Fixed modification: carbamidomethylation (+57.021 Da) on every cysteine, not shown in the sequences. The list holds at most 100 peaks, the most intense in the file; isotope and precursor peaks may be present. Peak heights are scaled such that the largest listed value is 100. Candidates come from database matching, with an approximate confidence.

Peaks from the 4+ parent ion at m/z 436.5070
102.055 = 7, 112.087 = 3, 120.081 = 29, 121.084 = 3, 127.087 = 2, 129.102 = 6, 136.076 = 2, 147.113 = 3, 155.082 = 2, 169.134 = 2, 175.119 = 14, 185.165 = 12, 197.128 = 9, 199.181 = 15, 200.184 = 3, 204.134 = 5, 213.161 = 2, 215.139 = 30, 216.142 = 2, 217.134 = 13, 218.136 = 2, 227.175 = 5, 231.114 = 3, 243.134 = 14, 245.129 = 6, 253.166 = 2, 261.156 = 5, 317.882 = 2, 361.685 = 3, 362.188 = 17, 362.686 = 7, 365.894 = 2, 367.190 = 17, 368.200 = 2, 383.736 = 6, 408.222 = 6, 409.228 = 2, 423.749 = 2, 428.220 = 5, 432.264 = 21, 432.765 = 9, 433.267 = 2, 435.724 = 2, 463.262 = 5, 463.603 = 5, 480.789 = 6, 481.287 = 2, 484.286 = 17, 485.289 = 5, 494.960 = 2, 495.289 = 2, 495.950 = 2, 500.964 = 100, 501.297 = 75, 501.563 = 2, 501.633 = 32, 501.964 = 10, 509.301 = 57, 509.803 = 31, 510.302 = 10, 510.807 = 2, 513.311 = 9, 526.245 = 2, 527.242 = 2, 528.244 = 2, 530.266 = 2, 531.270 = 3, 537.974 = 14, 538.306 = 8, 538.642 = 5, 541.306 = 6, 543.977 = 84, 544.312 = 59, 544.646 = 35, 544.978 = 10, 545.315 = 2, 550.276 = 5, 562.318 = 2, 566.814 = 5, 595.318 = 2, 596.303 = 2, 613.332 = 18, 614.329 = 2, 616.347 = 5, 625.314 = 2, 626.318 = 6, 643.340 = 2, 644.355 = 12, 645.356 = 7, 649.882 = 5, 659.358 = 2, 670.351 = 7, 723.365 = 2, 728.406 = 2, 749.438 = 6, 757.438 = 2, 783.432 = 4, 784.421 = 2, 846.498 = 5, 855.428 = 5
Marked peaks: 175.119 -> y1 +R, 513.311 -> y4 +PQL, 383.736 -> y6²⁺ +PR, 432.264 -> y7²⁺ +P, 480.789 -> y8²⁺ +P, 509.301 -> y9²⁺ +G, 566.814 -> y10²⁺ +D, 616.347 -> y11²⁺ +V, 500.964 -> y13³⁺ +LR, 543.977 -> y14³⁺ +E, 243.134 -> b2 +LE, 783.432 -> b7, 728.406 -> b13²⁺, 749.438 -> y6-NH3, 846.498 -> y7-NH3, 423.749 -> y7-NH3²⁺, 495.289 -> b4-NH3, 215.139 -> a2, 127.087 -> int GP-CO, 155.082 -> int GP, 484.286 -> int LRVD, 545.315 -> int PPPRP, 102.055 -> E immonium, 112.087 -> R-NH3 immonium, 216.142 -> a2 iso1, 432.765 -> y7²⁺ iso1, 433.267 -> y7²⁺ iso2, 481.287 -> y8²⁺ iso1, 485.289 -> int LRVD iso1, 501.297 -> y13³⁺ iso1, 501.633 -> y13³⁺ iso2, 501.964 -> y13³⁺ iso3, 509.803 -> y9²⁺ iso1, 510.302 -> y9²⁺ iso2, 510.807 -> y9²⁺ iso3, 544.312 -> y14³⁺ iso1, 544.646 -> y14³⁺ iso2, 544.978 -> y14³⁺ iso3
Suggested sequence: LELRVDGPPPRPQLR (almost certain)
Elemental formula: C77H131N25O21
Precursor mass error: +2.2 ppm
Intensity explained: 67%
Bond coverage: 11 of 14
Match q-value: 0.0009
Neutral mass: 1741.999 Da

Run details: This sample is of Macaca mulatta origin. The sample: material: cerebrospinal fluid. Protein cleavage by trypsin. For these measurements the instrument was Q Exactive and fragmentation was done by HCD.